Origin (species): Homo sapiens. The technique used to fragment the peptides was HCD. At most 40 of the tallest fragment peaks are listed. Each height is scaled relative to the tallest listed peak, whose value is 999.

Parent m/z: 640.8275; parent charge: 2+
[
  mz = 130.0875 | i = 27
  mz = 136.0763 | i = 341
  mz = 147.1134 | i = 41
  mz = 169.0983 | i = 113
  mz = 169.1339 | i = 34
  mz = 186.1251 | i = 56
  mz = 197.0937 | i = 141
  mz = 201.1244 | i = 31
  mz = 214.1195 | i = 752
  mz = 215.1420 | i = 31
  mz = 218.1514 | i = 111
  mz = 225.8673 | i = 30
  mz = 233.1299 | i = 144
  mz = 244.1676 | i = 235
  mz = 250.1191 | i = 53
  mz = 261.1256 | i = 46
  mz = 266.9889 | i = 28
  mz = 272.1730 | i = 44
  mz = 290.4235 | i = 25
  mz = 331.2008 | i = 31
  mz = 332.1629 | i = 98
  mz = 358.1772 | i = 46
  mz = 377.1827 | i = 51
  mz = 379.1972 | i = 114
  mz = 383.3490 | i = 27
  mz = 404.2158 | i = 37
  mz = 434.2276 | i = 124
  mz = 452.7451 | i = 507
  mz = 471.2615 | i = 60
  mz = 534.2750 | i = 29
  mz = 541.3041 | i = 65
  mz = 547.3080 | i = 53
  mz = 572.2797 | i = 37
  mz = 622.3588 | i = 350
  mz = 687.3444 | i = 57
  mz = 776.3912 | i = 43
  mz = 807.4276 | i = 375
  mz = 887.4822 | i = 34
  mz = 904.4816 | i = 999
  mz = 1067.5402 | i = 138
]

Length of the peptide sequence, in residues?
Number of residues: 11.

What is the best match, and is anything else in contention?
VNYPPYISEAK
Certainty: probable, 90%

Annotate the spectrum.
y1 147.1134, y2 218.1514, y4 434.2276, y5 547.3080, y7 807.4276, y7^2+ 404.2158, y8 904.4816, y8^2+ 452.7451, y9 1067.5402, y9^2+ 534.2750, b2 214.1195, b3 377.1827, y1-NH3 130.0875, y2-NH3 201.1244, b2-NH3 197.0937, a2 186.1251, int(YP-CO) 233.1299, int(YP) 261.1256, int(YPP) 358.1772, int(PPYI) 471.2615, imm Y 136.0763

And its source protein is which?
Neurotrimin (NTM, Q9P121), residues 219 to 229.

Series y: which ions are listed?
y1, y2, y4, y5, y7, y8 and y9.

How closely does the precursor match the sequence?
Theoretical m/z 640.8297; mass error -3.4 ppm.

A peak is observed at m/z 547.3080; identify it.
The peak at m/z 547.3080 belongs to y5, i.e. the last 5 residues (ISEAK), charge 1+.